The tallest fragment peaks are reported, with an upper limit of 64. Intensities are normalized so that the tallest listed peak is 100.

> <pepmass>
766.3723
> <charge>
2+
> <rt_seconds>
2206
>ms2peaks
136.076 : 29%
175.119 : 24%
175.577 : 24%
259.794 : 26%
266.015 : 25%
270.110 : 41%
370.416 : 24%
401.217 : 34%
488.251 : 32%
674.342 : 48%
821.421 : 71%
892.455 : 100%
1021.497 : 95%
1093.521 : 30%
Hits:
* LGGPDAEAFSVSPER, 99%
Precursor error: -0.9 ppm
Explained intensity: 74%
Cleavages seen: 7 of 14
Protein match: Cadherin-related family member 2 (CDHR2, Q9BYE9)
Residues: 408-422
Taxon: Homo sapiens
Observed mass: 1530.730 Da
Labelled peaks:
mz,ion
175.119,y1
270.110,internal GPD
401.217,y3
488.251,y4
674.342,y6
821.421,y7
892.455,y8
1021.497,y9

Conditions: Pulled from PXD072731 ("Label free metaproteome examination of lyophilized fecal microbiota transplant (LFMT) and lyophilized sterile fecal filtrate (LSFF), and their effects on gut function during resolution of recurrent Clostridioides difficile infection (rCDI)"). The sample material stems from Homo sapiens. Products resuspended in water, centrifuged into soluble and insoluble fractions; SDS boiling, bead-beating, FASP trypsin/LysC digestion, C18 cleanup; label-free DDA on Vanquish Neo nanoLC with EASY-Spray C18 column and Orbitrap Exploris 480. The digestion used trypsin. Spectra were acquired by HCD fragmentation; the instrument was Orbitrap Exploris 480.